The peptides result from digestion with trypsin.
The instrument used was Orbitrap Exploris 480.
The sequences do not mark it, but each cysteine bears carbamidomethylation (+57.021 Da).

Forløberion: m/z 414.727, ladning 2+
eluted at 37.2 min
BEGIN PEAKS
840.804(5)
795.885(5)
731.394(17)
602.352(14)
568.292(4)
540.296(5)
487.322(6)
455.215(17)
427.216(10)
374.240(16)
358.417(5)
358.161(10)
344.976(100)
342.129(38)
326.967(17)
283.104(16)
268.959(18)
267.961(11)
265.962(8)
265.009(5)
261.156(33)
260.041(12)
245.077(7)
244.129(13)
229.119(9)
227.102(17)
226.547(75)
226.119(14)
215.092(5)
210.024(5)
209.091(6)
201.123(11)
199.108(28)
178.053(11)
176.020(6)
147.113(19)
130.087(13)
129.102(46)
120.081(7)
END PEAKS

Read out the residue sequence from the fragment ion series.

Precursor m/z = 414.727, charge = 2+, neutral mass = 827.439 Da.

y ladder from the C-terminus, baseline water + proton = 19.018:
y1 147.113: +128.095 = K
y2 261.156: +114.043 = N
y3 374.240: +113.084 = L/I
y4 487.322: +113.082 = L/I
y5 602.352: +115.030 = D
y6 731.394: +129.042 = E
Step from the final y ion to the whole peptide (MH+): 97.05 = P

b fragments, read from the N-terminus, starting with one proton (1.007):
b2 227.102: +226.095 = a gap, perhaps E + P
b3 342.129: +115.027 = D
b4 455.215: +113.086 = L/I
b5 568.292: +113.077 = L/I
From the end of the b ladder to the whole peptide (MH+, less water): 242.14 = a gap, perhaps E + L/I, or K + N

Result: PEDILNK, 827.439 Da (calculated). These steps cannot tell L from I.

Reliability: 99%
Fragment assignments: y1-H2O 129.102, b3 342.129, y2 261.156, a2 199.108, y1 147.113, y6 731.394, b2 227.102, b4 455.215, y3 374.240, y5 602.352, y1-NH3 130.087, y2-NH3 244.129, int EDI 358.161, a4 427.216, y4 487.322, b2-H2O 209.091, b5 568.292